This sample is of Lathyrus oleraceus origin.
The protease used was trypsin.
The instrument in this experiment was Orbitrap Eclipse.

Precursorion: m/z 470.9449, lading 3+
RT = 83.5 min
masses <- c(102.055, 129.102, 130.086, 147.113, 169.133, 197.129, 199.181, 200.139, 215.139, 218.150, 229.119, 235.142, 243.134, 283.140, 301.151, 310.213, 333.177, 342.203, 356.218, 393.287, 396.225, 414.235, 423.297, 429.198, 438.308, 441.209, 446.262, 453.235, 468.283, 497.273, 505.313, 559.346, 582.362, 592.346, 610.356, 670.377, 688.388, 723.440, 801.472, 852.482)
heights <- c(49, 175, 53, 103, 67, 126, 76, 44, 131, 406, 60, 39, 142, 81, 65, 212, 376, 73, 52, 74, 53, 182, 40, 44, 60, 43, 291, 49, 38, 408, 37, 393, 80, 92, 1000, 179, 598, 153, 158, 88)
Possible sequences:
* DGKPVLIELIDAK | 0.99
Modifications: none
Chemical formula: C64H111N15O20
Monoisotopic mass: 1409.8130 Da
Error: -0.1 ppm
Intensity explained: 90%
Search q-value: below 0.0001
From protein: dihydrolipoyl dehydrogenase (KIW84_040884, A0A9D4X8H0)
Species: Pisum sativum
Order taken from the database: D1-K3, P4-V5
What each peak is:
102.055: imm E
129.102: y1-H2O
130.086: y1-NH3
147.113: y1
169.133: int(PV-CO)
197.129: int(PV)
200.139: y2-H2O
215.139: int(IE-CO)
218.150: y2
229.119: int(ID)
243.134: int(IE)
283.140: b3-H2O
301.151: b3
310.213: int(PVL)
333.177: y3
342.203: int(LID)
356.218: int(LIE)
423.297: int(PVLI)
438.308: int(KPVL)
446.262: y4
497.273: b5
559.346: y5
582.362: a6
592.346: b6-H2O
610.356: b6
670.377: y6-H2O
688.388: y6
723.440: b7
801.472: y7
852.482: b8